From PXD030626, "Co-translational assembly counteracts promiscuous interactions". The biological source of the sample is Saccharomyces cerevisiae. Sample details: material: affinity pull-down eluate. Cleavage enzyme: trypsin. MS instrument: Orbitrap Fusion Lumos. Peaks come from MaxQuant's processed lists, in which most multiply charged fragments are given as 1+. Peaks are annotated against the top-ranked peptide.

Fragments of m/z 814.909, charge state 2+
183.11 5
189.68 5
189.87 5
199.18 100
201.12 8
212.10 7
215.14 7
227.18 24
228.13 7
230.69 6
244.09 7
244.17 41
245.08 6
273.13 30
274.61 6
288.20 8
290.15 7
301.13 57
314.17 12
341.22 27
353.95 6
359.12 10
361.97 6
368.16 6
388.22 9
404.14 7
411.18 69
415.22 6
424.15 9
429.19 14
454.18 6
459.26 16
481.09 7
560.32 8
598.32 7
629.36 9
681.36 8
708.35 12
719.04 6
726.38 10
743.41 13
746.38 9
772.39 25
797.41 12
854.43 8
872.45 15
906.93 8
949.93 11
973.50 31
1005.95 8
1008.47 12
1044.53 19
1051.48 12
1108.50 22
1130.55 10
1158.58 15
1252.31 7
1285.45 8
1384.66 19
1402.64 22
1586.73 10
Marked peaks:
244.17 y2
388.22 y4
459.26 y5
629.36 y7
743.41 y8
872.45 y9
973.50 y10
1044.53 y11
1158.58 y12
1402.64 y14
227.18 b2
314.17 y3-NH3
726.38 y8-NH3
854.43 y9-H2O
199.18 a2
244.09 int(EN)
245.08 int(DE)
359.12 int(DEN)
Sequence: LIDENATENGLAGSPK - 0.99
Modifications: none
Calculated monoisotopic mass: 1627.8053 Da
Bond coverage: 10 of 15
Species: Saccharomyces cerevisiae
Measured neutral mass: 1627.803 Da